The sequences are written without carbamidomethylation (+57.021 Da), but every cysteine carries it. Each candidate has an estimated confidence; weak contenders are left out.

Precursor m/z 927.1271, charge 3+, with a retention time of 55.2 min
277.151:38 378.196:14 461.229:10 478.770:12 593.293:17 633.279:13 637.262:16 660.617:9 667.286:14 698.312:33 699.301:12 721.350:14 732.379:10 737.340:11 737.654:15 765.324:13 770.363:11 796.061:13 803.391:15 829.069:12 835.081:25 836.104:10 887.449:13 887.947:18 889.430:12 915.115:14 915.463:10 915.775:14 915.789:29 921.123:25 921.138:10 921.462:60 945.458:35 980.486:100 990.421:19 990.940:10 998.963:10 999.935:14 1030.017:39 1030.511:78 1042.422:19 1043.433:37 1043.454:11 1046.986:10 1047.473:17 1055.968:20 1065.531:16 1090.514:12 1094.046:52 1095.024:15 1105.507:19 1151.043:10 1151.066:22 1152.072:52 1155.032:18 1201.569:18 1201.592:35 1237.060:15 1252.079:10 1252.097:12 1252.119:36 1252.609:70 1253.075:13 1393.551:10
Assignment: IYTTNGAVADYFSTYGVLDVSNPRR
Confidence: 0.90
Modified residues: none; Monoisotopic mass: 2778.3613 Da; Precursor mass error: -0.7 ppm; Matched intensity: 48%; Bonds covered: 11 of 24; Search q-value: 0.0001; Taxon: Candidatus Lokiarchaeum; Residues the ladder does not order: A9-D10, Y11-F12, S13-V17, L18-R25
Explained peaks: 478.77 (y8++) | 732.38 (y13++) | 887.45 (y15++) | 980.49 (y17++) | 1030.02 (y18++) | 1065.53 (y19++) | 1094.05 (y20++) | 1151.07 (y21++) | 1201.59 (y22++) | 1252.12 (y23++) | 835.08 (y23+++) | 889.43 (y24+++) | 277.15 (b2+) | 378.20 (b3+) | 593.29 (b5+) | 721.35 (b7+) | 633.28 (b6-NH3+) | 803.39 (b8-NH3+) | 921.12 (p-H2O+++) | 921.46 (p-NH3+++) | 887.95 (y15++ 13C) | 1030.51 (y18++ 13C)

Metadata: Sampled organism(s): Candidatus Lokiarchaeum ossiferum. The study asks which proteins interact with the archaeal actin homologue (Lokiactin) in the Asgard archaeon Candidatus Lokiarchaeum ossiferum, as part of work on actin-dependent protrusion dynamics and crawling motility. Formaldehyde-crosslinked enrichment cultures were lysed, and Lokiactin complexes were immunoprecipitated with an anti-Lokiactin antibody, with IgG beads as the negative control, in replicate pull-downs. Experimental condition: material: formaldehyde-crosslinked cell lysate; treatment: anti-Lokiactin antibody pull-down; extract: immunoprecipitation, on-bead digest. The peptides come from proteins digested with trypsin. The measurements were made on timsTOF HT.